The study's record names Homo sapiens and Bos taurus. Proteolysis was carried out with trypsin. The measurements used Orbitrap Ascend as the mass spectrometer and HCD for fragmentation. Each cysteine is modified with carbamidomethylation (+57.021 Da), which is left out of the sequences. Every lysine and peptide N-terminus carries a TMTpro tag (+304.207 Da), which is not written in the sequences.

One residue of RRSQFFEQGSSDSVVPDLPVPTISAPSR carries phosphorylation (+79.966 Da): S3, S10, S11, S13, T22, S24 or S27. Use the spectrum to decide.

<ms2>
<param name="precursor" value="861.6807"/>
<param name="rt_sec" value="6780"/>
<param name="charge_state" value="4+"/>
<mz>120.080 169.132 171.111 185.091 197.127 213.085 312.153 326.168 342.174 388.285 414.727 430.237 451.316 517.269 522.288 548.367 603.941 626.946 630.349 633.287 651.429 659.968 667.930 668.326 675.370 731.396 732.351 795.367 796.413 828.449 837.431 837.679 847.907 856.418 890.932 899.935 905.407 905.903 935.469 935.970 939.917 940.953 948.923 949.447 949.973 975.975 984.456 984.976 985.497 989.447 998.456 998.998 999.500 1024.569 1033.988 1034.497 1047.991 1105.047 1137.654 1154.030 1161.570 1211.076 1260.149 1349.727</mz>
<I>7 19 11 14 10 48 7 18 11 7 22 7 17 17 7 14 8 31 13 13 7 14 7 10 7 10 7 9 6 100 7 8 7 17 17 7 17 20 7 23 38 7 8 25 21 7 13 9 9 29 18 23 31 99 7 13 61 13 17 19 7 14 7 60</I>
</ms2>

The site is S3, that is, RRS(ph)QFFEQGSSDSVVPDLPVPTISAPSR. Judged by b7++ at 668.326 and b8++ at 732.351, the fit is to S3 and not to S10. Modification at S3 explains b7++ at 668.326 and b8++ at 732.351; modification at S11 does not. Evidence: b12+++ at 603.941, b7++ at 668.326 and b12++ at 905.407. Fits S3. Does not fit S13.

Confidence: 90%
Peak annotations: 430.237 y4+, 517.269 y5+, 630.349 y6+, 731.396 y7+, 828.449 y8+, 414.727 y8++, 1024.569 y10+, 1137.654 y11+, 1349.727 y13+, 675.370 y13++, 668.326 b7++, 732.351 b8++, 905.407 b12++, 603.941 b12+++, 948.923 b13++, 998.456 b14++, 1047.991 b15++, 1154.030 b17++, 342.174 y3-NH3+, 795.367 b10-H2O++, 856.418 b12-H3PO4++, 899.935 b13-H3PO4++, 939.917 b13-H2O++, 989.447 b14-H2O++, 998.998 b15-H3PO4++, 1105.047 b17-H3PO4++, 169.132 int. VP-CO, 185.091 int. PS, 197.127 int. VP, 213.085 int. PD, 312.153 int. VPD, 326.168 int. PDL, 522.288 int. PDLPV, 120.080 immonium F, 905.903 b12++ iso1, 999.500 b15-H3PO4++ iso1